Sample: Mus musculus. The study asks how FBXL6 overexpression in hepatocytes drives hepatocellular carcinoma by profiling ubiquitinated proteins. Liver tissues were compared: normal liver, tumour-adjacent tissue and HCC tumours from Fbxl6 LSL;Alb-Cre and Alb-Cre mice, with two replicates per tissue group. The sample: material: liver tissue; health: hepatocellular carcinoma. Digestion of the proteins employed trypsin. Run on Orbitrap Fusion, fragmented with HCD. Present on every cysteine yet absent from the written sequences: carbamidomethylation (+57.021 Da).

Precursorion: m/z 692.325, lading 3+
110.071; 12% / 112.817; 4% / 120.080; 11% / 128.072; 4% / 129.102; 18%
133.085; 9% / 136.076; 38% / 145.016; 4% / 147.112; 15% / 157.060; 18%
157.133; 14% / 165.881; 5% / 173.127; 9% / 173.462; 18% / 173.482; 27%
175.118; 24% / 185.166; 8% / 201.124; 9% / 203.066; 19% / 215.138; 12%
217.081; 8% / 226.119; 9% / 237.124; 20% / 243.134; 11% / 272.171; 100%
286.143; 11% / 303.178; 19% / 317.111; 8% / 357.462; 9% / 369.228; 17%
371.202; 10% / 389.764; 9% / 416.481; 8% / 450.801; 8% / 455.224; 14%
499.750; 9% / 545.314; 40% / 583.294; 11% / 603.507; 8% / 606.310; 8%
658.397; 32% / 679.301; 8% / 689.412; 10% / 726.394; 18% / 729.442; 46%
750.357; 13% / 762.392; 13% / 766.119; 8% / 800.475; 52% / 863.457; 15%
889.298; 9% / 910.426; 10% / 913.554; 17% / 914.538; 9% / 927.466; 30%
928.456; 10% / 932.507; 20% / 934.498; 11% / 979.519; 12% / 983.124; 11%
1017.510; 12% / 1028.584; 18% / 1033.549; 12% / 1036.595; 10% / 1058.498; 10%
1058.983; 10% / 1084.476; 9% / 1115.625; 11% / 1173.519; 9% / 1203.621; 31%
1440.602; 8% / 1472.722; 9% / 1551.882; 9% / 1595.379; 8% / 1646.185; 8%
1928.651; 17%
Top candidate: SDGGYTYDTSDLAAIK(gg)QR
P(correct): 0.99
Not ruled out: none
Modified residues: a diglycine remnant of ubiquitin on K16
Molecular formula: C87H135N25O34
Matched intensity: 29%
Bond coverage: 11 of 17
Precursor neutral mass: 2073.953 Da
Residues the ladder does not order: S1-D2, Y5-T9
Identified fragments:
136.076	immonium Y
175.118	y1
203.066	b2
303.178	y2
317.111	b4
545.314	y3
658.397	y4
729.442	y5
800.475	y6
913.554	y7
928.456	y16-NH3++
1028.584	y8
1115.625	y9